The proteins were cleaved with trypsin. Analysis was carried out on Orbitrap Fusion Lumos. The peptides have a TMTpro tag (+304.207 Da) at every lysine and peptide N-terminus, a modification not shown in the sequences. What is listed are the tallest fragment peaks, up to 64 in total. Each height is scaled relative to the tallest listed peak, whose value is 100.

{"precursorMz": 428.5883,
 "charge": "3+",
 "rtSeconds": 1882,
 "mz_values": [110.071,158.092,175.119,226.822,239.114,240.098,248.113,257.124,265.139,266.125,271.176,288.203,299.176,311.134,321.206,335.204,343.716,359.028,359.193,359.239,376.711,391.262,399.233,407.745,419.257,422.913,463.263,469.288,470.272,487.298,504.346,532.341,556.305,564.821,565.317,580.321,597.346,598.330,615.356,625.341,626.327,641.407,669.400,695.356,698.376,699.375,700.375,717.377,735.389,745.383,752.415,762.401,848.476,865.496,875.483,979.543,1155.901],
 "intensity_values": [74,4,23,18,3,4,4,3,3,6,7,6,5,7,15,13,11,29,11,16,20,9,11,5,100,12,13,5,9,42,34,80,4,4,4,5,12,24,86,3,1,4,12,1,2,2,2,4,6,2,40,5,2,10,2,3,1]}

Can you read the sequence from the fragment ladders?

The precursor at m/z 428.5883 with charge 3+ has a neutral mass of 1282.743 Da.

Series: y; read from: C-terminus; start: water plus a proton (19.018):
y1 175.119: +156.101 = R
y2 288.203: +113.084 = L/I
y3 359.239: +71.036 = A
y4 487.298: +128.059 = Q
y5 615.356: +128.058 = Q
y6 752.415: +137.059 = H
y7 865.496: +113.081 = L/I
From the last y ion to the intact peptide (MH+): 418.25 = N with the terminal +304.21

b series, N-terminal end first, starting from the mass of a proton (1.007):
b1 419.257: +418.250 = N with the terminal +304.21
b2 532.341: +113.084 = L/I
b3 669.400: +137.059 = H

So the match is NIHQQALR, and its mass works out to 1282.743 Da. The steps do not tell L from I, so the letters chosen there are not shown by the ladders.

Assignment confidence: near certain
Ion assignments:
mz,ion
110.07,imm H
158.09,y1-NH3
175.12,y1
257.12,int. QQ
266.13,int. HQ
271.18,y2-NH3
288.20,y2
335.20,b3++
359.24,y3
376.71,y6++
391.26,a1
399.23,b4++
419.26,b1
422.91,prec-NH3+++
463.26,b5++
469.29,y4-H2O
470.27,y4-NH3
487.30,y4
504.35,a2
532.34,b2
598.33,y5-NH3
615.36,y5
641.41,a3
669.40,b3
735.39,y6-NH3
752.42,y6
848.48,y7-NH3
865.50,y7